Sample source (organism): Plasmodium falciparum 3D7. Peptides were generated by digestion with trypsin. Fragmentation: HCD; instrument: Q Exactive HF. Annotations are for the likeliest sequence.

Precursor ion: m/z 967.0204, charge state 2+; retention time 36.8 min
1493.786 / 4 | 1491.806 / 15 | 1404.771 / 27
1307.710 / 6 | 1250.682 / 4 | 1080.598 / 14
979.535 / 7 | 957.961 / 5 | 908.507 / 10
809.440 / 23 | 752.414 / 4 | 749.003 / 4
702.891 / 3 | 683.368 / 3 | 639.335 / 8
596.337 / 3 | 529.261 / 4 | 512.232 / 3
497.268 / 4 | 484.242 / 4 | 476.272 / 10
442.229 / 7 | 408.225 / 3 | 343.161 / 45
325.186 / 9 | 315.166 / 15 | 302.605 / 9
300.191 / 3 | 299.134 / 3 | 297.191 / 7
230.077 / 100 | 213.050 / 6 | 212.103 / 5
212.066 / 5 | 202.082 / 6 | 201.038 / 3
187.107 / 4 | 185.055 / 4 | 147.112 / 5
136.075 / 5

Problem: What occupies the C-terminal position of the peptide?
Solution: The residue is lysine (K).

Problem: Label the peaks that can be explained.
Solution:
ion	m/z
immonium Y	136.075
y1	147.112
int VS	187.107
a2	202.082
b2-18	212.066
int PGG	212.103
b2-17	213.050
b2	230.077
int SPGG	299.134
int IVS	300.191
a3	315.166
int PGGI	325.186
b3	343.161
b4	442.229
y4	476.272
int PGGITA	497.268
b5-17	512.232
b5	529.261
y5	639.335
y14^2	702.891
y6	752.414
y7	809.440
y8	908.507
y9	979.535
y10	1080.598
y12	1250.682
y13	1307.710
y14	1404.771
y15	1491.806

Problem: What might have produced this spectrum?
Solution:
1. DNIVSPGGITAVGLYSLEK: firm

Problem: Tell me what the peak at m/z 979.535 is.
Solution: m/z 979.535 is y9: the last 9 residues (AVGLYSLEK), charge 1+.

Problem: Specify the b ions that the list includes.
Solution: b2, b3, b4 and b5.